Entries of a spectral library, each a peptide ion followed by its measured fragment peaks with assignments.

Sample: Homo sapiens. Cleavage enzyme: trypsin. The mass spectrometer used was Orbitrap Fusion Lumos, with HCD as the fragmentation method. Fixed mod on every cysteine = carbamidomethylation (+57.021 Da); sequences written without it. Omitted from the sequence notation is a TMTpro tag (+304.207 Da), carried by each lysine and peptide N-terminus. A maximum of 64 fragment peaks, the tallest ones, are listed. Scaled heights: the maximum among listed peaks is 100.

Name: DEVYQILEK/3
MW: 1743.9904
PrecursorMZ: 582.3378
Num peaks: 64
110.071 2
120.081 13
136.076 63 immonium Y
178.409 36
181.097 6
197.128 2
199.180 4 int(IL-CO)
214.155 3 int(QI-CO)
215.139 4 int(LE-CO)
227.175 2 int(IL)
230.170 8
232.177 2
233.180 3
242.150 2 int(QI)
243.134 3 int(LE)
292.129 16 int(YQ)
305.214 8 intact tag
323.225 2
328.196 5
360.192 2
376.723 3
388.288 4
406.211 5
412.259 2
418.299 2
420.242 7 b(1)
434.257 5
435.261 6
451.320 54 y(1)
468.278 3
508.342 11
521.289 3 a(2)
548.373 9
549.284 31 b(2)
550.388 3
554.334 3
562.352 9 y(2)-H2O
566.347 7
568.334 3
580.363 56 y(2)
600.333 7
618.415 2
620.358 11 a(3)
639.381 3
647.351 2
648.353 100 b(3)
655.385 3
659.870 3
664.433 2
673.867 6
675.436 2 y(3)-H2O
693.447 37 y(3)
723.401 3
758.921 2
761.436 4
783.421 5 a(4)
806.531 11 y(4)
811.416 37 b(4)
828.443 4
889.495 5
911.479 7 a(5)
939.474 47 b(5)
1052.557 4 b(6)
1053.561 4 b(6) iso1
Confidence: very high